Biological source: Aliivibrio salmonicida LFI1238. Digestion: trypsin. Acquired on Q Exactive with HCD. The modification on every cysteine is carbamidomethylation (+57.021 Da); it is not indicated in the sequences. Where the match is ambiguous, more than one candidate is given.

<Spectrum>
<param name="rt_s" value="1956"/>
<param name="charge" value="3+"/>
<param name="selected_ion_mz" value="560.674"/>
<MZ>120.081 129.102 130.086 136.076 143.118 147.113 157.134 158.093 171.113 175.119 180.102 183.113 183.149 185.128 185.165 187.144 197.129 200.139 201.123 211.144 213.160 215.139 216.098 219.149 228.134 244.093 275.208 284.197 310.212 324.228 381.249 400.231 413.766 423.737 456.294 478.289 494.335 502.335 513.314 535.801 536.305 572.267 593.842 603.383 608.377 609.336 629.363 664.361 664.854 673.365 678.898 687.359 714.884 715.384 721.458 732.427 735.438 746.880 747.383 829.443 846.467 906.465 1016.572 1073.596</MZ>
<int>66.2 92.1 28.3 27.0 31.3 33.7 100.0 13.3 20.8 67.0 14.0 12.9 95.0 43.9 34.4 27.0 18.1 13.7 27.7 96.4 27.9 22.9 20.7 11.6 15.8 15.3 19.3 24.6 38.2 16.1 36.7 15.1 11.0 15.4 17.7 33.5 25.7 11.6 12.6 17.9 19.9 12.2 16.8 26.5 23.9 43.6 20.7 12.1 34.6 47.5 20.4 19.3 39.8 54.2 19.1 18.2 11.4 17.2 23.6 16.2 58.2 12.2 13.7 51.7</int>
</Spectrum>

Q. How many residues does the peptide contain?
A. Residue count: 16.

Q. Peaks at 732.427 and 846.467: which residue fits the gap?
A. The spacing of 114.040 matches asparagine (N), whose residue mass is 114.043.

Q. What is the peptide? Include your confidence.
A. LPLVAIGGINETNIKK [0.99]

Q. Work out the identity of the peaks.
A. 147.11 = y1, 275.21 = y2, 502.34 = y4, 603.38 = y5, 732.43 = y6, 846.47 = y7, 423.74 = y7^2, 1016.57 = y9, 1073.60 = y10, 593.84 = y11^2, 629.36 = y12^2, 678.90 = y13^2, 735.44 = y14^2, 211.14 = b2, 324.23 = b3, 494.34 = b5, 721.46 = b8, 129.10 = y1-H2O, 130.09 = y1-NH3, 829.44 = y7-NH3, 183.15 = a2, 228.13 = internal IGG, 284.20 = internal LVA, 310.21 = internal PLV, 381.25 = internal PLVA

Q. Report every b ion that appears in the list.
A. b2, b3, b5 and b8.

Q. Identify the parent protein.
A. Thiamine-phosphate synthase (thiE, B6ERB5), residues 157 to 172.

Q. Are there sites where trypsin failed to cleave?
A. Cleavage did not occur after K15; the total is 1.

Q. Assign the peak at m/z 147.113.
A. The peak at m/z 147.113 comes from y1, that is, the last residue (K), charge 1+.